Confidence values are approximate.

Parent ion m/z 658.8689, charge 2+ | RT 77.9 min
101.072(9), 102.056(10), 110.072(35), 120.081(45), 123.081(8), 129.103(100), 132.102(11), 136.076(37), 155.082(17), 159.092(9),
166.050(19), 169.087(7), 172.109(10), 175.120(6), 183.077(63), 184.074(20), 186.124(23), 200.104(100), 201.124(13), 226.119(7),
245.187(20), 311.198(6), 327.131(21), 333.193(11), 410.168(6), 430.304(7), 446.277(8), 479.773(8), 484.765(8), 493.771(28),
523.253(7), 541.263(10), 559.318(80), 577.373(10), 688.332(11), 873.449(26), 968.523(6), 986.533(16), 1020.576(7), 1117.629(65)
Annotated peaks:
mz,ion
200.104,b2
559.318,y11++
1117.629,y11
183.077,b2-NH3
120.081,F immonium
186.124,GK internal
327.131,PGGD internal
245.187,y2
155.082,PG internal
132.102,y1
333.193,FGK internal
172.109,a2
541.263,PGGDTI internal
577.373,y5
101.072,Q immonium
446.277,IFGK internal
430.304,y4
226.119,QP internal
1020.576,y10
Rank 1: AQPGGDTIFGKII
Conf.: 99%
Modifications: none
Theoretical neutral mass: 1315.7136 Da
Error: +7.3 ppm
Intensity explained: 57%
From protein: Adenosine 5'-monophosphoramidase HINT1 (Hint1, P70349)
Protein positions: 11-23

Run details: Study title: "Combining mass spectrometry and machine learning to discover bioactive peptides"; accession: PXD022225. The material is from Mus musculus. Conditions of this sample: material: brain; strain: C57BL/KS; genotype: Lepr db/+; health: lean control; time: age 15 weeks. Measurement was carried out with no protease digestion. The spectra were recorded with HCD fragmentation.